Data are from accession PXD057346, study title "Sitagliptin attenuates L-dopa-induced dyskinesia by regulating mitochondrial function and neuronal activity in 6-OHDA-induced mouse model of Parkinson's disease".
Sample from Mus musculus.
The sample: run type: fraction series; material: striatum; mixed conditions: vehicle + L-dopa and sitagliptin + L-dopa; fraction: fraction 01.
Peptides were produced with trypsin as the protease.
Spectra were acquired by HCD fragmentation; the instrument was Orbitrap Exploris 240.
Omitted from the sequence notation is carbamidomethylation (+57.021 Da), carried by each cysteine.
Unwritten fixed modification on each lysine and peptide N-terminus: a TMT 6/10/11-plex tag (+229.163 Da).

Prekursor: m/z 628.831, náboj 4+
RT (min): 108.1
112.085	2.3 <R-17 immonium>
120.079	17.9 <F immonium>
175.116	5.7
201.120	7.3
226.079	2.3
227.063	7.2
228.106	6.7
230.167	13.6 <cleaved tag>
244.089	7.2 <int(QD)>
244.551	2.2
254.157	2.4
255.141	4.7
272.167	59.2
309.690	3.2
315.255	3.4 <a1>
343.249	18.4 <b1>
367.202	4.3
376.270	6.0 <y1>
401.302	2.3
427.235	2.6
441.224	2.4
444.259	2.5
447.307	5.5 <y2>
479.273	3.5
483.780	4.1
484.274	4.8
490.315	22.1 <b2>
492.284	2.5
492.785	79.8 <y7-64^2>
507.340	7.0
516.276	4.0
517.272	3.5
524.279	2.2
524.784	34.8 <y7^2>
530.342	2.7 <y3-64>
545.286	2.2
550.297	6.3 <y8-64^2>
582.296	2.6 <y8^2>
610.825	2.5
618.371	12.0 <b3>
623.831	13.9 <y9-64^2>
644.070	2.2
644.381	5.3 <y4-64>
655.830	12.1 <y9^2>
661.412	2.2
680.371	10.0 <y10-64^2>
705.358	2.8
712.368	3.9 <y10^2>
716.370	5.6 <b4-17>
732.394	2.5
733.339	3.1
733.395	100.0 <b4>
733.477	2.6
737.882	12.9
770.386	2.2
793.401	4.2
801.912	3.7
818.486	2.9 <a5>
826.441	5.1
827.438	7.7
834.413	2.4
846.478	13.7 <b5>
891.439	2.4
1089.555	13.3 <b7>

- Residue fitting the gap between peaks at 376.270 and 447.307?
  The observed gap, 71.037, agrees with the residue mass of alanine (A), 71.037.

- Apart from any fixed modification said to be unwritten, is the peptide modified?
  Yes, the peptide bears oxidation on M15.

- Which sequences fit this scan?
  LFQDLQDLFDPSRNM(ox)AK 0.99

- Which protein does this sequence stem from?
  Rap guanine nucleotide exchange factor 2 (Rapgef2, Q8CHG7), residues 836 to 852.

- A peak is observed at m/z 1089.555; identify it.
  For m/z 1089.555, the assignment is b7: the first 7 residues (LFQDLQD), charge 1+.